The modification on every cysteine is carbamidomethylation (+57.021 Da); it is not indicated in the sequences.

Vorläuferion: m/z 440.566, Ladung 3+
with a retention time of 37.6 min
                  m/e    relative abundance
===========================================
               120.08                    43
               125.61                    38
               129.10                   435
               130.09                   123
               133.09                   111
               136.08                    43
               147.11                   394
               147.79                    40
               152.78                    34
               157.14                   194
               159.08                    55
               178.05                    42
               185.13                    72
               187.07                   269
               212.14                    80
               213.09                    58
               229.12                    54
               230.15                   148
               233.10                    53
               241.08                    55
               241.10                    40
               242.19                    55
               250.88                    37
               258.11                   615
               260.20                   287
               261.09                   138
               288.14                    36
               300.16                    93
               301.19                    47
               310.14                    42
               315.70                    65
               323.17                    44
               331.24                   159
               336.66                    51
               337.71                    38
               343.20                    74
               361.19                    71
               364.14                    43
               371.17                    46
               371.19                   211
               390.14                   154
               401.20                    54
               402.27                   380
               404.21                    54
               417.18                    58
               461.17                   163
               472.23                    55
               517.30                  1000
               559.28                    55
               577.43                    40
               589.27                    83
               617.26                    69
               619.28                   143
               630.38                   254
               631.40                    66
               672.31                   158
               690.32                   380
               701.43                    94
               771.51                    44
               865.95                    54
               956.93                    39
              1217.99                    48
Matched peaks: 129.10 y1-H2O, 130.09 y1-NH3, 147.11 y1, 157.14 internal AI-CO, 159.08 internal DA-CO, 185.13 internal AI, 187.07 internal DA, 212.14 b2-H2O, 229.12 internal ID, 230.15 b2, 233.10 internal ME-CO, 242.19 y2-H2O, 258.11 internal DAA, 260.20 y2, 261.09 internal ME, 300.16 internal AID, 310.14 b5²⁺, 315.70 y6²⁺, 331.24 y3, 336.66 b6-H2O²⁺, 361.19 b3, 371.19 internal AIDA, 390.14 internal MEE, 402.27 y4, 461.17 internal MEEA, 472.23 b4-H2O, 517.30 y5, 619.28 b5, 630.38 y6, 672.31 b6-H2O, 690.32 b6, 701.43 y7
Proposed peptides:
#1 TKMEEAIDAAIK - confident, 99%
Elemental formula: C56H98N14O20S
Intensity explained: 81%
Backbone bonds with an ion: 9 of 11
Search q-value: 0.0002

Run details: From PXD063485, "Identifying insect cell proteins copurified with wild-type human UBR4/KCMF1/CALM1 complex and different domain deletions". Organism of origin: Trichoplusia ni. Conditions of this sample: strain: High Five cells; material: purified recombinant human UBR4/KCMF1/CALM1 complex with copurified insect proteins; extract: HisTrap affinity and size-exclusion purification. The proteins were cleaved with trypsin. Note that the data were acquired on Orbitrap Exploris 480 with HCD fragmentation.